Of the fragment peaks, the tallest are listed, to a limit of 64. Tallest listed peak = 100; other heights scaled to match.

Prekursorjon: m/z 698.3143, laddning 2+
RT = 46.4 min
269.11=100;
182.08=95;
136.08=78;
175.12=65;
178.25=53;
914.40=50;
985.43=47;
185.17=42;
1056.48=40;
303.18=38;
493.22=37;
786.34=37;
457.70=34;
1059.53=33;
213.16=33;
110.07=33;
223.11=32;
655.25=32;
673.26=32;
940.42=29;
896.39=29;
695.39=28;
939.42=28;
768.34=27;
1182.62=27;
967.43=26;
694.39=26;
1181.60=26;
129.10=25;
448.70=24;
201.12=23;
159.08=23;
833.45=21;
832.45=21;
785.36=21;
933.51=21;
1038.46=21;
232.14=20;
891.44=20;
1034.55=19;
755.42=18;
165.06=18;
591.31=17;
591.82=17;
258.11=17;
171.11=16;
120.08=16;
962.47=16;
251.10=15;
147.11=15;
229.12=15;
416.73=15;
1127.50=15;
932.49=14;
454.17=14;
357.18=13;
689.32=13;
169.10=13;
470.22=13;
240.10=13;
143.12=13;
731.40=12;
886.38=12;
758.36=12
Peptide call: EQYHDLQAAASY, secure, 99%
Modified residues: none
Calculated mass: 1394.6103 Da
Precursor error: +2.7 ppm
Precursor neutral mass: 1394.614 Da
Order not fixed by the main ion series: E1-Q2, Y3-D5
What each peak is:
269.11=100 y2;
182.08=95 y1;
136.08=78 Y immonium;
175.12=65 ?;
178.25=53 ?;
914.40=50 b7;
985.43=47 b8;
185.17=42 ?;
1056.48=40 b9;
303.18=38 ?;
493.22=37 b8(2+);
786.34=37 b6;
457.70=34 b7(2+);
1059.53=33 ?;
213.16=33 ?;
110.07=33 H immonium;
223.11=32 ?;
655.25=32 b5-H2O;
673.26=32 b5;
940.42=29 ?;
896.39=29 b7-H2O;
695.39=28 ?;
939.42=28 ?;
768.34=27 ?;
1182.62=27 ?;
967.43=26 b8-H2O;
694.39=26 ?;
1181.60=26 ?;
129.10=25 ?;
448.70=24 b7-H2O(2+);
201.12=23 internal DL-CO;
159.08=23 internal AS;
833.45=21 ?;
832.45=21 ?;
785.36=21 ?;
933.51=21 ?;
1038.46=21 b9-H2O;
232.14=20 ?;
891.44=20 ?;
1034.55=19 ?;
755.42=18 ?;
165.06=18 ?;
591.31=17 ?;
591.82=17 ?;
258.11=17 b2;
171.11=16 ?;
120.08=16 ?;
962.47=16 ?;
251.10=15 y2-H2O;
147.11=15 ?;
229.12=15 internal DL;
416.73=15 ?;
1127.50=15 b10;
932.49=14 ?;
454.17=14 ?;
357.18=13 ?;
689.32=13 ?;
169.10=13 ?;
470.22=13 ?;
240.10=13 b2-H2O;
143.12=13 ?;
731.40=12 ?;
886.38=12 ?;
758.36=12 ?

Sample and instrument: Sample species: Moorella thermoacetica ATCC 39073. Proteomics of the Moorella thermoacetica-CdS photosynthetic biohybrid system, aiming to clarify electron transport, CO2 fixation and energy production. The proteins had been digested by trypsin. MS/MS on Orbitrap Fusion Lumos, fragmentation by HCD.